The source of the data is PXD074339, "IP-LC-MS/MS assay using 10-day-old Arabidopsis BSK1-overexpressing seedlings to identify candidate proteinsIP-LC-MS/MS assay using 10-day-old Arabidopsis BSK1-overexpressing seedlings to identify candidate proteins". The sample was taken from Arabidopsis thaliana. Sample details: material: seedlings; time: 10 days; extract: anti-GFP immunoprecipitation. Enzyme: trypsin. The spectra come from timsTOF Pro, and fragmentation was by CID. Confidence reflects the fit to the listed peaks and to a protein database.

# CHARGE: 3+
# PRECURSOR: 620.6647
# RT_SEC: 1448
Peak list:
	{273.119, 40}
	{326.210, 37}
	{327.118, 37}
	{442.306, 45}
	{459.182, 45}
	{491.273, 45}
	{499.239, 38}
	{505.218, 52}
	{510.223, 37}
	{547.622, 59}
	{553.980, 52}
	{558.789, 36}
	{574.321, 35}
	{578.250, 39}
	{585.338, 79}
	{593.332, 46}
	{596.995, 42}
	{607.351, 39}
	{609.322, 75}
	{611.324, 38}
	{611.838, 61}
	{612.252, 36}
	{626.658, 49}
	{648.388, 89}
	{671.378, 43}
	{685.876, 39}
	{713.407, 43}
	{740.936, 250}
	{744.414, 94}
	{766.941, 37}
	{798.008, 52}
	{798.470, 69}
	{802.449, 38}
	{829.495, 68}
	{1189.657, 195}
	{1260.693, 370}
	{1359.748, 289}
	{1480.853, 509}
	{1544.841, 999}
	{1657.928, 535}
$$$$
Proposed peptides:
1. AMIGQVAGGGRTEKPM[Oxidation]LK (prob. 90%)
Modified residues: oxidation on M16
Formula: C78H138N24O24S2
Precursor error: -1.9 ppm
Explained intensity: 64%
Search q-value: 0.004
Stretches of unproven order: G8-K18
Fragment assignments: 596.995 = y17+++; 671.378 = y13-H2O++; 744.414 = y14++; 1189.657 = y11+; 1260.693 = y12+; 1359.748 = y13+; 1480.853 = y15-CH4SO+; 1544.841 = y15+; 1657.928 = y16+